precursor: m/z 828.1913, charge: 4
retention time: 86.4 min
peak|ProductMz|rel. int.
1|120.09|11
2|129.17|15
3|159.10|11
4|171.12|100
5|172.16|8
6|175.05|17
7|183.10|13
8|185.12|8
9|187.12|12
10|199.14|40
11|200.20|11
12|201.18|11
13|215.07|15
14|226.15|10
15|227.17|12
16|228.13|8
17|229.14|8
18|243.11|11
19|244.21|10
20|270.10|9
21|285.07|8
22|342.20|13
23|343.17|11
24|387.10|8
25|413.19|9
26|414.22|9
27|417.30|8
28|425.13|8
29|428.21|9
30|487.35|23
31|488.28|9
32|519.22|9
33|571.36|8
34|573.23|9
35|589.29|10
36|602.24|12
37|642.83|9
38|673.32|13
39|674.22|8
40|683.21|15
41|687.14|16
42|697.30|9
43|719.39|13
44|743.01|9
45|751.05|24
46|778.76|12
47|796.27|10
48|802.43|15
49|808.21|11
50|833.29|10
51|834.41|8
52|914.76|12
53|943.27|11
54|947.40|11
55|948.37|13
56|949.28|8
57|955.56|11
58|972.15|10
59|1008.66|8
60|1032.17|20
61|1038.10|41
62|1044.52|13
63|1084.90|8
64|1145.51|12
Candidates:
- VVSGGTENHLFLLDLVDKNLTGK[+57.0215]EADAALGR (confidence 75%)
Precursor neutral mass: 3308.736 Da
Peak identities: {"175.05": "y1 +R", "487.35": "y5", "673.32": "y7 +AD", "802.43": "y8 +E", "1044.52": "y10 +GK[+57.0215]", "1145.51": "y11 +T", "573.23": "y11 2+", "751.05": "y14 2+ +KNL", "914.76": "y17 2+ +LVD", "972.15": "y18 2+ +D", "1084.90": "y20 2+ +LL", "1038.10": "y29 3+", "199.14": "b2 +VV", "571.36": "b11 2+", "215.07": "y2-NH3", "171.12": "a2", "602.24": "y6 or a7", "120.09": "Imm-F", "488.28": "y5 isotope"}

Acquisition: The sample analysed here came from Salmonella phage SPN3US. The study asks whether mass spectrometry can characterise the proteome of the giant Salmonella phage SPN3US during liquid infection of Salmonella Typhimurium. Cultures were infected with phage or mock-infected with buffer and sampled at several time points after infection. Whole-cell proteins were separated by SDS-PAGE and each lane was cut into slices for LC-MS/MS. Sample details: material: cells; medium: M9CA medium with glucose. Enzyme: trypsin. MS used: Orbitrap Fusion Lumos. Low-resolution MS/MS; allow 0.5 m/z on fragment masses.